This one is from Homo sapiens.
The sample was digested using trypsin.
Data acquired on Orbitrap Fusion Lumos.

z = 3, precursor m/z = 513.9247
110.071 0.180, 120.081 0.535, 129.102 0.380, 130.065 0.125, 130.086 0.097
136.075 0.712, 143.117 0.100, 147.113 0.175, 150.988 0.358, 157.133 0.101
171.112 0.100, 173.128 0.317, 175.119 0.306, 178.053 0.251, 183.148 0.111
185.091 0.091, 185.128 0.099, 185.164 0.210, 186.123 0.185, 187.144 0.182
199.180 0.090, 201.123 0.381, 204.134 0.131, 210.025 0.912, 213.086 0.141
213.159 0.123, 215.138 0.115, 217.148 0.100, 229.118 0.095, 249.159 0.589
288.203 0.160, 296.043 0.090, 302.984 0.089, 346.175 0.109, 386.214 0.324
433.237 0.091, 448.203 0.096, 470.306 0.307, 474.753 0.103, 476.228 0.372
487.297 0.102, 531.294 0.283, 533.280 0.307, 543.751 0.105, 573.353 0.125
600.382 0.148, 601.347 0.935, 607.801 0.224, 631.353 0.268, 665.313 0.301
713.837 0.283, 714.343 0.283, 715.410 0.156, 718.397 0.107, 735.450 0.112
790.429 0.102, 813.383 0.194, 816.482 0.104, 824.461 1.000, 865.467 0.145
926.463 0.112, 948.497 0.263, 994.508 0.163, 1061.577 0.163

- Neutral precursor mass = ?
  The expression (m/z − 1.00728) × 3 evaluates to 1538.752 Da.

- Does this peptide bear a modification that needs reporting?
  Yes. Modification list: carbamidomethylation on K8.

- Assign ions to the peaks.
  immonium F at 120.08, immonium Y at 136.08, y(1) at 175.12, a(2) at 183.15, y(3) at 386.21, y(6)++ at 433.24, y(11)+++ at 476.23, y(4) at 533.28, y(9)++ at 607.80, y(10)++ at 665.31, y(11)++ at 713.84, y(11)++ isotope at 714.34, y(5) at 718.40, y(6) at 865.47, y(7) at 994.51

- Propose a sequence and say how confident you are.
  LPDGYEFK[Carbamidomethyl]FPNR (prob. 90%)